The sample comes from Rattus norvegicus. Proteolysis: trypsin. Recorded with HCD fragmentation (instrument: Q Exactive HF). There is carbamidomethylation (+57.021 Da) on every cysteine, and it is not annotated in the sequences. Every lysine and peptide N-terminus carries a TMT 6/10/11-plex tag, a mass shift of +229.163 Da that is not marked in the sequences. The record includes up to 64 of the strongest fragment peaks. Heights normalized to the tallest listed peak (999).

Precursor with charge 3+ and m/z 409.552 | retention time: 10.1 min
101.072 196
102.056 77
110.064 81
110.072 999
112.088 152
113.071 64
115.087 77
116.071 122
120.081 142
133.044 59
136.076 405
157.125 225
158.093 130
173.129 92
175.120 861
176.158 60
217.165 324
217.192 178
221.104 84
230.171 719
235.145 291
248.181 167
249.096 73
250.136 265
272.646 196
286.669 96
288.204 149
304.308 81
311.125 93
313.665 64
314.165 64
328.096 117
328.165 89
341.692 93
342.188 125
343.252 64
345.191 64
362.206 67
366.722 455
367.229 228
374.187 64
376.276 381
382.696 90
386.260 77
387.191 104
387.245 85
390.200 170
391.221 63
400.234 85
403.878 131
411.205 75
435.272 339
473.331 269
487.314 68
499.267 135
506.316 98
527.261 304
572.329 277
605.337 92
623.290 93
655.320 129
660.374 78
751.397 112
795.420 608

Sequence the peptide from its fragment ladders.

The precursor is at m/z 409.552, its charge is 3+, and its neutral mass is 1225.634 Da.

Beginning at water plus a proton (19.018), read the y ions from the C-terminus:
y1 175.120: +156.102 = R
y2 288.204: +113.084 = L/I
y3 435.272: +147.068 = F
y4 572.329: +137.057 = H
Last y -> MH+ (whole peptide): 654.31 = residues left unassigned

Take a proton (1.007) as the start and read the b series from the N-terminus:
b1 390.200: +389.193 = C(+57.02) with the terminal +229.16
b2 527.261: +137.061 = H
b3 655.320: +128.059 = Q

Peptide: CHQHFLR | calculated mass: 1225.634 Da. These steps cannot tell L from I.

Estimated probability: 99%
Peak assignments:
110.072 Imm-H
175.120 y1
230.171 whole tag
435.272 y3
527.261 b2
572.329 y4
101.072 Imm-Q
390.200 b1
112.088 Imm-R-NH3
288.204 y2
120.081 Imm-F
499.267 a2
403.878 prec-NH3^3
158.093 y1-NH3
655.320 b3
342.188 y5-NH3^2
286.669 y4^2
328.165 b3^2
362.206 a1
133.044 Imm-C(cam)